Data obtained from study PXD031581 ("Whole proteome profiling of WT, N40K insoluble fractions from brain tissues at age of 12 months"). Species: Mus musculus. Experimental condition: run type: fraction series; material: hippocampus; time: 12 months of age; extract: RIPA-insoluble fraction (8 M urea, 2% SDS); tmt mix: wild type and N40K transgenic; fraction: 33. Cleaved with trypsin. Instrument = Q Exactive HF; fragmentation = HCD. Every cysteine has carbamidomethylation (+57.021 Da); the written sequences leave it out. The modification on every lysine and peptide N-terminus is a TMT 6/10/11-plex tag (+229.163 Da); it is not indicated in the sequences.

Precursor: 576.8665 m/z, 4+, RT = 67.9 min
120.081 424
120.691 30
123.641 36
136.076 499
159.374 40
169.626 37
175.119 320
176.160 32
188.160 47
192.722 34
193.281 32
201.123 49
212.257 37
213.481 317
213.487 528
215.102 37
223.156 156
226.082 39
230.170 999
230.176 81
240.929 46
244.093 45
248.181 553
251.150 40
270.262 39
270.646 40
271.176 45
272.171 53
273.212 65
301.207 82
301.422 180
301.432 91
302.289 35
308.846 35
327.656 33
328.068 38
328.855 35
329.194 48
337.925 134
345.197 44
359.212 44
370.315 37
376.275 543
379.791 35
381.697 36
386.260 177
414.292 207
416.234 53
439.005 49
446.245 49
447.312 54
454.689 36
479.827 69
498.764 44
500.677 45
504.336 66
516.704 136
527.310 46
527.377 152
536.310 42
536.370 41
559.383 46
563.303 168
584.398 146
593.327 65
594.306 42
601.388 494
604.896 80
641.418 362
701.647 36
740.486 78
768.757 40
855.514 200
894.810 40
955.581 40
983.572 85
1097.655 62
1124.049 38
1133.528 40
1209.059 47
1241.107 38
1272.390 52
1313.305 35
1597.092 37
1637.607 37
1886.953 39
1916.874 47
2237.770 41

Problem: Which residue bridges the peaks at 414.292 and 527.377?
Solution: Taking the difference yields 113.085, in agreement with leucine or isoleucine (L/I), residue mass 113.084.

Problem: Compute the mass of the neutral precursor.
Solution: Subtract 1.00728 from the m/z and multiply the result by 4: 2303.437 Da.

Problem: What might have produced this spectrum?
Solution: AILGGVDQIHIKPGAK (very high, 99%)

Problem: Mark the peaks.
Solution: [(376.275, "y1"), (447.312, "y2"), (504.336, "y3"), (601.388, "y4"), (479.827, "y5(2+)"), (536.370, "y6(2+)"), (604.896, "y7(2+)"), (301.207, "b1"), (414.292, "b2"), (527.377, "b3"), (584.398, "b4"), (641.418, "b5"), (740.486, "b6"), (855.514, "b7"), (983.572, "b8"), (273.212, "a1"), (955.581, "a8"), (230.170, "cleaved tag")]

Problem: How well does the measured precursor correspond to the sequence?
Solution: Calculation gives m/z 576.8647, hence an error of +3.1 ppm.

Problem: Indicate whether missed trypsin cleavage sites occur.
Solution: It has none.

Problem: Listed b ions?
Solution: b1, b2, b3, b4, b5, b6, b7 and b8.

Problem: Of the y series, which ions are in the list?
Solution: y1, y2, y3, y4, y5, y6 and y7.